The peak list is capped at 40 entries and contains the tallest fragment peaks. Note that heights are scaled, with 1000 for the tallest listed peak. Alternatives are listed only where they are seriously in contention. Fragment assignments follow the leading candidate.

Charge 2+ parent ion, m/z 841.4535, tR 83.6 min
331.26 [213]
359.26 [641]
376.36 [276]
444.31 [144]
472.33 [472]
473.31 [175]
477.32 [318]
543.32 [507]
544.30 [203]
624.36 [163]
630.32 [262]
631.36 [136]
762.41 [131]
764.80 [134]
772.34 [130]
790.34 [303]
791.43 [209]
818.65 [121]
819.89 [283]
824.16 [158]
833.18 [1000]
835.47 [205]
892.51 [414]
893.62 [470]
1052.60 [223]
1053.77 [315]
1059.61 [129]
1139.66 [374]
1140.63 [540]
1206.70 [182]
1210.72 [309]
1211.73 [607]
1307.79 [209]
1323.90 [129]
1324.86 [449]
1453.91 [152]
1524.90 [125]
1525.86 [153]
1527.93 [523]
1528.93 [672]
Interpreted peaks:
331.26 → a1
359.26 → b1
376.36 → y1
444.31 → a2
472.33 → b2
473.31 → b2 iso1
477.32 → y2
543.32 → b3
544.30 → b3 iso1
624.36 → y3
630.32 → b4
631.36 → b4 iso1
762.41 → a5
772.34 → b5-H2O
790.34 → b5
835.47 → y5
892.51 → y6
1052.60 → y7
1139.66 → y8
1210.72 → y9
1323.90 → y10
Peptide: (+229.16)-EIASC(+57.02)GPNFTK(+229.16)
Reliability: firm
Close rivals: none
Theoretical neutral mass: 1680.8911 Da; Error: +0.8 ppm; Bonds covered: 9 of 10; Source protein: Multisubstrate pseudouridine synthase 7 (PAPYR_1242, A0ABQ8USG0); Residues: 830-840; Species: Paratrimastix pyriformis; Precursor neutral mass: 1680.892 Da; Specificity: one end was not made by the enzyme; Residues whose order the peaks leave open: P7-N8

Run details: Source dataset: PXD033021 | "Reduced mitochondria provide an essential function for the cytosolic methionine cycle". Origin (species): Paratrimastix pyriformis. Protease used: trypsin. Fragmentation by CID; spectra measured on Orbitrap Fusion. MS2 resolution: low (0.5 m/z tolerance).